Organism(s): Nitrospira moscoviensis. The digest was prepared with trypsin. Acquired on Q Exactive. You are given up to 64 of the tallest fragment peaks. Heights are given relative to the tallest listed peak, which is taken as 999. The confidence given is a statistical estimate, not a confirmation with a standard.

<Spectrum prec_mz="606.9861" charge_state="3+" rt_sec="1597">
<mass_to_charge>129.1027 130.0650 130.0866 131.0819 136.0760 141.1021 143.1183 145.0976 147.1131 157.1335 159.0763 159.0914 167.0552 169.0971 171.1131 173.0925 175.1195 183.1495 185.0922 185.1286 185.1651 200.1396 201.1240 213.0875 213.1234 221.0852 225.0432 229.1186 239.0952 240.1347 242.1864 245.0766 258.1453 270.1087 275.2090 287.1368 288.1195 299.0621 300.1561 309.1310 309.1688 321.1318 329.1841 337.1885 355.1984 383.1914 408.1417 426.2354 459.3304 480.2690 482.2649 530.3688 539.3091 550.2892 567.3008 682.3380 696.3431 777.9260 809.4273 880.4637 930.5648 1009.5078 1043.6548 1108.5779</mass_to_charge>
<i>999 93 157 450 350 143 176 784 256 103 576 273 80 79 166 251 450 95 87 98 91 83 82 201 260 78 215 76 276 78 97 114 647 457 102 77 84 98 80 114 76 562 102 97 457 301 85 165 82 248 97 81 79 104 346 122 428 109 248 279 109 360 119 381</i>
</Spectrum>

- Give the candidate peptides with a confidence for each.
  SAVAPDGIVEAIESPAHR (0.99)

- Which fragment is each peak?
  a2 = 131.08; b2 = 159.08; y1 = 175.12; b3-H2O = 240.13; b3 = 258.15; int(PDG) = 270.11; int(VEA) = 300.16; b4 = 329.18; int(VAPD) = 383.19; b5 = 426.24; y4 = 480.27; int(PDGIV) = 482.26; y5 = 567.30; y6 = 696.34; y7 = 809.43; y8 = 880.46; y9 = 1009.51; y10 = 1108.58

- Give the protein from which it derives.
  gamma-glutamyl-gamma-aminobutyrate hydrolase (NITMOv2_0185, A0A0K2G6R9), residues 194 to 211.

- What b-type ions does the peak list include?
  b2, b3, b4 and b5.